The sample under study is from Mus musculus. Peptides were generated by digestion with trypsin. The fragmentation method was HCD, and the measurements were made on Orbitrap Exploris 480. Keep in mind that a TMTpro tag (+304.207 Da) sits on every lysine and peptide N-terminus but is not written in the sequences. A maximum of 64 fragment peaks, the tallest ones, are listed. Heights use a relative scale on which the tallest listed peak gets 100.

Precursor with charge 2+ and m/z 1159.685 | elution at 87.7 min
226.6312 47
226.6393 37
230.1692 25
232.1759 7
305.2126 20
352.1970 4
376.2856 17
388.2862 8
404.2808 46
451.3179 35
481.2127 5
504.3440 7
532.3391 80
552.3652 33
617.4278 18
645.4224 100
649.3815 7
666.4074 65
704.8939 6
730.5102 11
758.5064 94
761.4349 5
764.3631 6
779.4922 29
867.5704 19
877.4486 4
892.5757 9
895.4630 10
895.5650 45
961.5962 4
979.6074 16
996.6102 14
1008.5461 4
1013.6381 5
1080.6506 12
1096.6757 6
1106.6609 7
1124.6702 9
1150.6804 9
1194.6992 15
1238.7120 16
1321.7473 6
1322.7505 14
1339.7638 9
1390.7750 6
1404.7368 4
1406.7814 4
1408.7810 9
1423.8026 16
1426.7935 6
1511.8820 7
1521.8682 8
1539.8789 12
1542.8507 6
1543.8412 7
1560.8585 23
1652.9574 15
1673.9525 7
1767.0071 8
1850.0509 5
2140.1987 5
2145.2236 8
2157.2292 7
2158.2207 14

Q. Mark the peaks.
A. 305.2126 is intact tag, 352.1970 is LHT internal, 376.2856 is a1, 404.2808 is b1, 451.3179 is y1, 481.2127 is HTQN internal, 504.3440 is a2, 532.3391 is b2, 552.3652 is y2, 617.4278 is a3, 645.4224 is b3, 649.3815 is y3-NH3, 666.4074 is y3, 704.8939 is b10-H2O++, 730.5102 is a4, 758.5064 is b4, 761.4349 is b11-H2O++, 779.4922 is y4, 867.5704 is a5, 892.5757 is y5, 895.5650 is b5, 961.5962 is y6-H2O, 979.6074 is y6, 996.6102 is b6, 1080.6506 is y7, 1096.6757 is a7, 1106.6609 is b7-H2O, 1124.6702 is b7, 1150.6804 is prec-H2O++, 1194.6992 is y8, 1238.7120 is b8, 1321.7473 is b9-H2O, 1322.7505 is y9, 1339.7638 is b9, 1406.7814 is y10-NH3, 1408.7810 is b10-H2O, 1423.8026 is y10, 1426.7935 is b10, 1511.8820 is a11, 1521.8682 is b11-H2O, 1539.8789 is b11, 1542.8507 is y11-H2O, 1543.8412 is y11-NH3, 1560.8585 is y11, 1652.9574 is b12, 1673.9525 is y12, 1767.0071 is b13, 1850.0509 is b14-H2O

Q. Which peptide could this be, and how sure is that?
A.
- VQLLHTQNTSLINTK	confident

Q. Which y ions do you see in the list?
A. y1, y2, y3, y4, y5, y6, y7, y8, y9, y10, y11 and y12.